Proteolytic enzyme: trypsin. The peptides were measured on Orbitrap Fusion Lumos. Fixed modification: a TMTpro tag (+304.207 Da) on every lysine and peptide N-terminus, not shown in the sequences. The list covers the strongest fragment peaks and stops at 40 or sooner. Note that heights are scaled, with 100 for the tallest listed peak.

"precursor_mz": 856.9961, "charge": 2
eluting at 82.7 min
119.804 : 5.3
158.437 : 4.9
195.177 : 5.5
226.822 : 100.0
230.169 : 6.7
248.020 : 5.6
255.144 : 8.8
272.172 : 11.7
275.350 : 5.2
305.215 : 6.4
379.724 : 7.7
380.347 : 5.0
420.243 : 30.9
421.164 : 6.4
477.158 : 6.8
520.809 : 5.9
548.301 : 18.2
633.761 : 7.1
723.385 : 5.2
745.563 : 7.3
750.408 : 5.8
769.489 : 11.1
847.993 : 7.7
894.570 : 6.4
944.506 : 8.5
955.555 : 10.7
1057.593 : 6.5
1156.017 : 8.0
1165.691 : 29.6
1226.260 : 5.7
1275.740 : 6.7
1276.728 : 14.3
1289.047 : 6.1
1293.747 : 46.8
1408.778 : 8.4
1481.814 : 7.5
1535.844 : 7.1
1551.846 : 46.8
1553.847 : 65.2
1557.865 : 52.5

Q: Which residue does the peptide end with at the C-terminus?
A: The residue is arginine (R).

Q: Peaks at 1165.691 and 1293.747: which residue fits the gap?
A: Gap 128.056: glutamine (Q), residue mass 128.059.

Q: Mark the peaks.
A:
* 272.17 = y2 +PR
* 769.49 = y7
* 955.56 = y9 +GE
* 1165.69 = y11 +PL
* 1293.75 = y12 +Q
* 420.24 = b1 +D
* 548.30 = b2 +Q
* 944.51 = b6
* 1057.59 = b7 +L
* 255.14 = y2-NH3
* 1275.74 = y12-H2O
* 1276.73 = y12-NH3
* 847.99 = parent-H2O^2+
* 305.22 = whole tag

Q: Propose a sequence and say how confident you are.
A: DQPLGELALSIPR, 0.99

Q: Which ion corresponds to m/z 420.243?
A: m/z 420.243 is labelled b1, which refers to the first residue (D), charge 1+.

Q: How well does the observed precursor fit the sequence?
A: m/z (calc) = 856.9969; error = -1.0 ppm.

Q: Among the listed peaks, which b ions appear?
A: b1, b2, b6 and b7.